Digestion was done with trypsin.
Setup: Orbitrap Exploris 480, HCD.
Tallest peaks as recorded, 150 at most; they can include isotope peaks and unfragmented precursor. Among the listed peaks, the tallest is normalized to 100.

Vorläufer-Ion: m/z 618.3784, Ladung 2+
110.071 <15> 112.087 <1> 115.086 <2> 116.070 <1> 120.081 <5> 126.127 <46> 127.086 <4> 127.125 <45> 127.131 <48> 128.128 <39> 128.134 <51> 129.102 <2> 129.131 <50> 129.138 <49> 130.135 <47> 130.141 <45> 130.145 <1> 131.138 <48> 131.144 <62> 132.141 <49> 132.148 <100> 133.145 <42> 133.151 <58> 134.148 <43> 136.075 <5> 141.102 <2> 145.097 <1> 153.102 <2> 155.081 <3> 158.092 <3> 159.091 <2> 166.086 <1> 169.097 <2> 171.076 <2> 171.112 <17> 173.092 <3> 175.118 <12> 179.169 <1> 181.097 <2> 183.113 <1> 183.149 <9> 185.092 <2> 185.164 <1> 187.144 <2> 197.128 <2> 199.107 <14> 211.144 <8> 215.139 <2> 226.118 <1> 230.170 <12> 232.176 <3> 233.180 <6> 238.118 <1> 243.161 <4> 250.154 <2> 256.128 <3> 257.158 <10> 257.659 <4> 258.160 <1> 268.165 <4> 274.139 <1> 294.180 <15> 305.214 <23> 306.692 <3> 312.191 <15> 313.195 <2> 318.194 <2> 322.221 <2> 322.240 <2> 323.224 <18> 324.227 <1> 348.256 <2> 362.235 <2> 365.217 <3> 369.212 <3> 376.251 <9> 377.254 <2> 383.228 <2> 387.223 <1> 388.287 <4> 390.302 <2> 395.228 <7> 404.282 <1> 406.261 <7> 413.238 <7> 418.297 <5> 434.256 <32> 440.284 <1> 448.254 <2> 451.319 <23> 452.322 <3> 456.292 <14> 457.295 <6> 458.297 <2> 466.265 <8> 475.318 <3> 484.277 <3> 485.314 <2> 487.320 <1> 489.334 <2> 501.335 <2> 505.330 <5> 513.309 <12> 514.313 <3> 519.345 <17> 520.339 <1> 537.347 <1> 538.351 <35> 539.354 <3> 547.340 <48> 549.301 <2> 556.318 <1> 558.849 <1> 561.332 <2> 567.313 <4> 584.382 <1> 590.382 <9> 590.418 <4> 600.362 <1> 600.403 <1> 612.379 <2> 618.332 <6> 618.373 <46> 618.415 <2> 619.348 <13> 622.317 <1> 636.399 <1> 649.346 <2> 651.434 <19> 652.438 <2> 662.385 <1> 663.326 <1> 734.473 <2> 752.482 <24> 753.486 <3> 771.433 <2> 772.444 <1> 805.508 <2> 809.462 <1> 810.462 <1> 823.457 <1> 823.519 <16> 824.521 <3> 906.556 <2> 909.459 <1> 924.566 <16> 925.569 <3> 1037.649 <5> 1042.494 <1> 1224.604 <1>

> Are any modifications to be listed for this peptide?
Yes, it bears a TMTpro tag on K9.

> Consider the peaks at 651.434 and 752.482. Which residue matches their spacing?
Here the gap is 101.048, a match for threonine (T) with its residue mass of 101.048.

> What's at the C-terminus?
Lysine [K].

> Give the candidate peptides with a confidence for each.
TPLTATLSK[TMTpro]
Match confidence: 99%
Next best: nothing close

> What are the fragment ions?
451.32	y1
538.35	y2
651.43	y3
752.48	y4
823.52	y5
924.57	y6
1037.65	y7
199.11	b2
312.19	b3
413.24	b4
484.28	b5
520.34	y2-H2O
734.47	y4-H2O
805.51	y5-H2O
906.56	y6-H2O
558.85	y8-H2O^2
181.10	b2-H2O
294.18	b3-H2O
395.23	b4-H2O
466.27	b5-H2O
567.31	b6-H2O
171.11	a2
256.13	int. TAT-H2O
274.14	int. TAT
383.23	int. PLTA
387.22	int. LTAT
305.21	tag ion
126.13	reporter ion
127.13	reporter ion
127.13	reporter ion
128.13	reporter ion
128.13	reporter ion
129.13	reporter ion
129.14	reporter ion
130.14	reporter ion
130.14	reporter ion
130.15	reporter ion
131.14	reporter ion
131.14	reporter ion
132.14	reporter ion
132.15	reporter ion
133.15	reporter ion
133.15	reporter ion
134.15	reporter ion
313.20	b3 13C
452.32	y1 13C
539.35	y2 13C
652.44	y3 13C
753.49	y4 13C
824.52	y5 13C
925.57	y6 13C

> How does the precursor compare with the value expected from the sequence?
m/z (calc) = 618.3801; error = -2.8 ppm.

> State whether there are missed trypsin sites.
Count: 0.

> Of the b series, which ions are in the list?
b2, b3, b4 and b5.

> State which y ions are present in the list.
y1, y2, y3, y4, y5, y6 and y7.